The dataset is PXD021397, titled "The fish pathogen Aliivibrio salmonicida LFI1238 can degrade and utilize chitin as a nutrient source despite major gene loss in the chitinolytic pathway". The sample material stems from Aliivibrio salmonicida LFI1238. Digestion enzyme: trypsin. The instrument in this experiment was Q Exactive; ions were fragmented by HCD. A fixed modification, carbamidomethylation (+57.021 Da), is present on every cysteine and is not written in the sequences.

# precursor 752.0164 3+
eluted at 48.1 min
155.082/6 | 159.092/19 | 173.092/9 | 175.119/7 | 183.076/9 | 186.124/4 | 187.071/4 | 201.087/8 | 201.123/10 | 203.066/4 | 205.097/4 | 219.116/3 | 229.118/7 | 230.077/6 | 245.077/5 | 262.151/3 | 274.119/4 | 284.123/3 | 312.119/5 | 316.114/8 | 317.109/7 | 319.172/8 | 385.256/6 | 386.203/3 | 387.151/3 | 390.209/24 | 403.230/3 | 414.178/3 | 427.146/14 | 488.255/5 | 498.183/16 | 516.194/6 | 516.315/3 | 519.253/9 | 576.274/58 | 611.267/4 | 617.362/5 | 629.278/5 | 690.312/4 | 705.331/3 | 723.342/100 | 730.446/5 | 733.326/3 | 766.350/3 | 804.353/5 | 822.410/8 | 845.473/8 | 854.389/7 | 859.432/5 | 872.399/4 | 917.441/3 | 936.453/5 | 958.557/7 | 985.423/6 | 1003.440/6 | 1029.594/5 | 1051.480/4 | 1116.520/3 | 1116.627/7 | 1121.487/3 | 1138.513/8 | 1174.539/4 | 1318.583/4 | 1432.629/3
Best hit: EAEDAIKDMLSDNVFGEAGSR [99%]
Modifications: none; Elemental formula: C93H148N26O37S; Calculated monoisotopic mass: 2253.0219 Da; Mass error: +2.4 ppm; Taxon: Aliivibrio salmonicida; Precursor neutral mass: 2253.027 Da; Order taken from the database: E1-A2, E3-A5, K7-D8
Ions assigned:
723.342 y7
576.274 y6
390.209 y4
498.183 b5-H2O
427.146 b4-H2O
519.253 y5
183.076 b2-H2O
173.092 a2
201.087 b2
822.410 y8
316.114 int. AED
1138.513 y11
319.172 y3
854.389 b8-H2O
175.119 y1
317.109 int. SDN
985.423 b9-H2O
516.194 b5
230.077 int. DN
1003.440 b9
245.077 int. ED
936.453 y9
488.255 int. IKDM
312.119 b3-H2O
629.278 b6
611.267 b6-H2O
205.097 int. FG
1318.583 b12
1051.480 y10
187.071 int. DA
872.399 b8
203.066 int. SD
766.350 b14++
1432.629 b13
705.331 y7-H2O
387.151 int. AEDA
1116.520 b10
262.151 y2
1121.487 y11-NH3
Another precursor seems to contribute: LSWSALDLTLQQK [z=2] - b2 201.123, y3 403.230, y4 516.315, y5 617.362, y6 730.446, y7 845.473, y8 958.557, y9 1029.594, y10 1116.627